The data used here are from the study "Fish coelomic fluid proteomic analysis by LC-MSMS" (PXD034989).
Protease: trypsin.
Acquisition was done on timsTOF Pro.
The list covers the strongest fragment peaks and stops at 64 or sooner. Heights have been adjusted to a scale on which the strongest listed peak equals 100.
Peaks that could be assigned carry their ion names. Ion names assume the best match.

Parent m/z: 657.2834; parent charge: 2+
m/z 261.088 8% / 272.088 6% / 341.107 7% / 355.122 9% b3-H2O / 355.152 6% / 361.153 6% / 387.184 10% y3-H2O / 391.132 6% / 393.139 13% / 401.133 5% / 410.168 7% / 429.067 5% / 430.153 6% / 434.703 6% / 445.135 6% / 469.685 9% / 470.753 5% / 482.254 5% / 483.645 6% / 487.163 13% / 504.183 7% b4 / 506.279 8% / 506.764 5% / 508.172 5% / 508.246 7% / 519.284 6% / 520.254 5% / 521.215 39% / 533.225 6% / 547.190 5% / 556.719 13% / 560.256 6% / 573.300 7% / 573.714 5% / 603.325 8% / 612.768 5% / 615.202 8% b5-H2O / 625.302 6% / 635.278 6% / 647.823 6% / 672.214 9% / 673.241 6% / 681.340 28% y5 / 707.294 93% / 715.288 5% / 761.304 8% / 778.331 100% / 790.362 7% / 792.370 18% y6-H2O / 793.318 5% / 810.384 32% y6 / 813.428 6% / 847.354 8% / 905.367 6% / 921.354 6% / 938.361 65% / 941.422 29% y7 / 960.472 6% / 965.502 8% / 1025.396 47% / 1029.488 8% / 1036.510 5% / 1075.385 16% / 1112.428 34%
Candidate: EDQMEYIEEK, 90%
PTMs: none
Calculated mass: 1312.5493 Da
Precursor mass error: +2.2 ppm
Explained intensity: 16%
Neutral mass: 1312.552 Da